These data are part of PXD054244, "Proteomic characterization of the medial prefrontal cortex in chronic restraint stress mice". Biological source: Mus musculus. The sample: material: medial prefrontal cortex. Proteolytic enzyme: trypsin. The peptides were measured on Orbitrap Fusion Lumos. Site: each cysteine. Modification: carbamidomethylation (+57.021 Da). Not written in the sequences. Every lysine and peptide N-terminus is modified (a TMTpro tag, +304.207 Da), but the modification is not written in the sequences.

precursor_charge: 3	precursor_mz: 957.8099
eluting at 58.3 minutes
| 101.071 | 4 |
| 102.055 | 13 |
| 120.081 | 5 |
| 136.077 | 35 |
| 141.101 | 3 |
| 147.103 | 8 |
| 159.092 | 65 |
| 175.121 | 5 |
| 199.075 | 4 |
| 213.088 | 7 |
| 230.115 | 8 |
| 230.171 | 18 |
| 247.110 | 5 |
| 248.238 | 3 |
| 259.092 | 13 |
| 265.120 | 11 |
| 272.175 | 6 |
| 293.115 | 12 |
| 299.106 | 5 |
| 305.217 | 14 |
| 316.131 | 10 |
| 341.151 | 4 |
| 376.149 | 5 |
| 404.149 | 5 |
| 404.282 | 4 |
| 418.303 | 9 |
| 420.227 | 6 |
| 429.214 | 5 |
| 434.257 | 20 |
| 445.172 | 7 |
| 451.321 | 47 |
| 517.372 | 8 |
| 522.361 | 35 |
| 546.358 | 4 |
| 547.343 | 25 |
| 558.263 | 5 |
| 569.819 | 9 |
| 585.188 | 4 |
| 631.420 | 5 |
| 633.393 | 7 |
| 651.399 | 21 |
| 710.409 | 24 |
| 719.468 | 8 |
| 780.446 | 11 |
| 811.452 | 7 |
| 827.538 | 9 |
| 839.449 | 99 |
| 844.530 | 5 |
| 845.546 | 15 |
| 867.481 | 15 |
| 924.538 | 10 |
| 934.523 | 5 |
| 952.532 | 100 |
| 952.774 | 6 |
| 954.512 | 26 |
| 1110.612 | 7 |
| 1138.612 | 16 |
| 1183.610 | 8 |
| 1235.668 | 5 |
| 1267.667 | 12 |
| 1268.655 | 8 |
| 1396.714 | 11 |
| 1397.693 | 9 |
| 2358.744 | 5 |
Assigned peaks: 101.071 (imm(Q)); 102.055 (imm(E)); 136.077 (imm(Y)); 159.092 (imm(W)); 230.115 (internal TQ); 259.092 (internal EE); 265.120 (internal YE-CO); 293.115 (internal YE); 305.217 (tag ion); 316.131 (internal WE); 429.214 (internal ELW); 434.257 (b(1)); 445.172 (internal WEE); 451.321 (y(1)); 522.361 (y(2)); 547.343 (b(2)); 633.393 (y(3)-H2O); 651.399 (y(3)); 710.409 (b(3)); 780.446 (y(4)); 811.452 (a(4)); 839.449 (b(4)); 867.481 (y(5)); 924.538 (a(5)); 934.523 (b(5)-H2O); 952.532 (b(5)); 954.512 (y(6)); 1138.612 (b(6)); 1183.610 (y(8)); 1267.667 (b(7)); 1396.714 (b(8))
ID: ELYELWEEYETQSSEEAK
ID confidence: 0.99
Alternative assignments: none
Modified residues: only the fixed ones | Formula: C116[13C]14H193N23[15N]4O45 | Calculated monoisotopic mass: 2870.3995 Da | Share of listed intensity explained: 76% | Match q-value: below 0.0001 | Protein: 5'-deoxynucleotidase HDDC2 (Hddc2, Q3SXD3) | Position in protein: 115-132 | Neutral mass: 2870.408 Da